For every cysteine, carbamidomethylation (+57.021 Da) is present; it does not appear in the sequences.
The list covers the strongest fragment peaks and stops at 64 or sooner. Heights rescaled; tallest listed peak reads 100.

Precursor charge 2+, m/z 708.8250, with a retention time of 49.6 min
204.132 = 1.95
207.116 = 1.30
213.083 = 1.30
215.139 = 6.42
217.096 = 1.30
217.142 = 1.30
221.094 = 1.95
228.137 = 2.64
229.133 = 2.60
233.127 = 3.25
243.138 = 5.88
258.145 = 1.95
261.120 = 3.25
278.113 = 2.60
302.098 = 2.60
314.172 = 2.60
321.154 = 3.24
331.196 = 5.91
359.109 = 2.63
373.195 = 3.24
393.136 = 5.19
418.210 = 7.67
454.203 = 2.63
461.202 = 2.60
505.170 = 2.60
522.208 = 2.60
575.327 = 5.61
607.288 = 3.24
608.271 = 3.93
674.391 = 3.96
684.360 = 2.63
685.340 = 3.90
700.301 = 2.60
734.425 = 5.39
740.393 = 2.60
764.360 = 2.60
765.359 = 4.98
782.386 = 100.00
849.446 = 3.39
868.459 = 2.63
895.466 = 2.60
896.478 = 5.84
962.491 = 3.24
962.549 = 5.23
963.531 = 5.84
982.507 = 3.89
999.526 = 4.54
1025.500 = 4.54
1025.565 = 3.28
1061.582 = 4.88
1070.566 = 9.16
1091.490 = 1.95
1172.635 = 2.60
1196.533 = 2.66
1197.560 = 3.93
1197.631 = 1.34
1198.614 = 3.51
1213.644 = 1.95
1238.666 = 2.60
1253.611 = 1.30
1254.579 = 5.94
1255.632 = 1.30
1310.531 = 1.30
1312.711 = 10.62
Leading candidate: YGGDEIPYSPYR 0.99
Modifications: none; Calculated monoisotopic mass: 1415.6357 Da; Precursor mass error: -0.2 ppm; Explained intensity: 45%; Residues whose order the peaks leave open: Y1-G2, Y8-R12
Annotated peaks: 685.340 y5 | 782.386 y6 | 895.466 y7 | 221.094 b2 | 278.113 b3 | 393.136 b4 | 321.154 y2-NH3 | 418.210 y3-NH3 | 764.360 y6-H2O | 765.359 y6-NH3 | 700.301 precursor-NH3²⁺ | 302.098 int(GDE) | 608.271 int(PYSPY)

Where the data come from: The sample was obtained from Oncorhynchus mykiss. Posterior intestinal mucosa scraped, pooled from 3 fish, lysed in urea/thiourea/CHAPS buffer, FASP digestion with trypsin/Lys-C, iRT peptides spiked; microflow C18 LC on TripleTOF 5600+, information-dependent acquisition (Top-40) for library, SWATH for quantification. The sample: material: posterior intestinal mucosa; treatment: Yersinia ruckeri biotype 1 (CSF007-82) bath exposure; time: 3 days post exposure; extract: FASP tryptic digest. Peptides were produced with trypsin as the protease. Acquired on TripleTOF 5600.